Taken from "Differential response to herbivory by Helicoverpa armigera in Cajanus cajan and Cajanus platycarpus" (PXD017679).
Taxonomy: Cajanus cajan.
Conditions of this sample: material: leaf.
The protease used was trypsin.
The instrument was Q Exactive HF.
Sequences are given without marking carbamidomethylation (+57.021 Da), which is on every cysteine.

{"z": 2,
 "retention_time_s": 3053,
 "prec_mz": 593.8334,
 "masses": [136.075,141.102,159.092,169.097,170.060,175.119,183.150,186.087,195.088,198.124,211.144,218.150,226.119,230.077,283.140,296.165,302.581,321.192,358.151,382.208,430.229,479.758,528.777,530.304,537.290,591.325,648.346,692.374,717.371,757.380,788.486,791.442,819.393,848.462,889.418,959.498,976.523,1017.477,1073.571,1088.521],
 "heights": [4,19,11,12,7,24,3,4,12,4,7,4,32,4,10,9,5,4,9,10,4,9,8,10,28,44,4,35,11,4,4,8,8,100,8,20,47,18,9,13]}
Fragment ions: 848.462 [y8], 976.523 [y9], 591.325 [y5], 692.374 [y6], 226.119 [int. PQ], 537.290 [y10²⁺], 175.119 [y1], 959.498 [y9-NH3], 382.208 [int. PQGV], 283.140 [int. PQG], 296.165 [y5²⁺], 479.758 [y9-H2O²⁺], 1073.571 [y10], 791.442 [y7], 528.777 [y10-NH3²⁺], 211.144 [b2], 198.124 [int. PQ-CO], 136.075 [immonium Y], 186.087 [int. QG], 321.192 [b3-H2O], 183.150 [a2]
Leading candidate: IPQGVTPGVYR
Confidence: confident
PTMs: none
Monoisotopic mass: 1185.6506 Da
Precursor mass error: +1.4 ppm
Intensity explained: 71%
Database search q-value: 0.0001
From protein: Neutral ceramidase (KK1_020445, A0A151UAA4)
Location: 684-694
Precursor neutral mass: 1185.652 Da